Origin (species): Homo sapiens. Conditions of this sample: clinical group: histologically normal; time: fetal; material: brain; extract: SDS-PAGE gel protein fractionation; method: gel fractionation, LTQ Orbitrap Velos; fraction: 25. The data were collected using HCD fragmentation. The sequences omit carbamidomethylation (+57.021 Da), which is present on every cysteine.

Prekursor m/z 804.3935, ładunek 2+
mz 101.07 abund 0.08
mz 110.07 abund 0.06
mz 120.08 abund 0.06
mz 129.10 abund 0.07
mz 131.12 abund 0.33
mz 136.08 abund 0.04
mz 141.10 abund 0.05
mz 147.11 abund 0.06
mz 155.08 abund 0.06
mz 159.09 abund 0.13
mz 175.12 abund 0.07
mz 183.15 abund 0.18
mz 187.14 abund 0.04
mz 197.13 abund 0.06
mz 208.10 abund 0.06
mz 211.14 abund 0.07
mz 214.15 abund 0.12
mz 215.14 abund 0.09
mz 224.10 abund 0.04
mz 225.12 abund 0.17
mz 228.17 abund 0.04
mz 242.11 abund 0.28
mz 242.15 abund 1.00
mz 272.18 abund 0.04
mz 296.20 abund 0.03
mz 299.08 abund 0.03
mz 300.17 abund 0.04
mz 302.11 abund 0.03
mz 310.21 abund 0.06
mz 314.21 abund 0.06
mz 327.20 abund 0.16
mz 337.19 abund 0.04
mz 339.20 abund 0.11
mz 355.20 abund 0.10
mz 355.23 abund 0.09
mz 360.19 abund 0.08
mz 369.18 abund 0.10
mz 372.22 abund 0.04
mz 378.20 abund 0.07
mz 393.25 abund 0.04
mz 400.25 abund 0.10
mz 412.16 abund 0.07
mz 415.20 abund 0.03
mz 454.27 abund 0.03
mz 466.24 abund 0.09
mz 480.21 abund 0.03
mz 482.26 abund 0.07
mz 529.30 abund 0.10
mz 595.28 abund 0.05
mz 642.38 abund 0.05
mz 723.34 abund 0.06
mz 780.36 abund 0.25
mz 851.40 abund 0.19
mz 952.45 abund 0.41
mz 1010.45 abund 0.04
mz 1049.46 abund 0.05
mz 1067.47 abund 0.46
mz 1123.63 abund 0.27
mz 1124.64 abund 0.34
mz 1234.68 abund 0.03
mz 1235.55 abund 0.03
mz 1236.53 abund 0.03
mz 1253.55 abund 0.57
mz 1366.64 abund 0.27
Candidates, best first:
1) IQIWDTAGQERYQ (0.99)
Modifications: none
Calculated monoisotopic mass: 1606.7740 Da
Intensity explained: 54%
Bond coverage: 9 of 12
Protein: Ras-related protein Rab-15 (RAB15, P59190)
Position in protein: 59-71
Protein's organism: Homo sapiens
Residues the ladder does not order: I1-Q2, R11-Q13
Peak annotations: 101.07 (immonium Q) | 136.08 (immonium Y) | 159.09 (immonium W) | 214.15 (a2) | 225.12 (b2-NH3) | 242.15 (b2) | 272.18 (int. IW-CO) | 300.17 (int. IW) | 302.11 (int. WD) | 355.23 (b3) | 415.20 (int. IWD) | 466.24 (y3) | 595.28 (y4) | 723.34 (y5) | 780.36 (y6) | 851.40 (y7) | 952.45 (y8) | 1049.46 (y9-H2O) | 1067.47 (y9) | 1235.55 (y10-H2O) | 1236.53 (y10-NH3) | 1253.55 (y10) | 1366.64 (y11)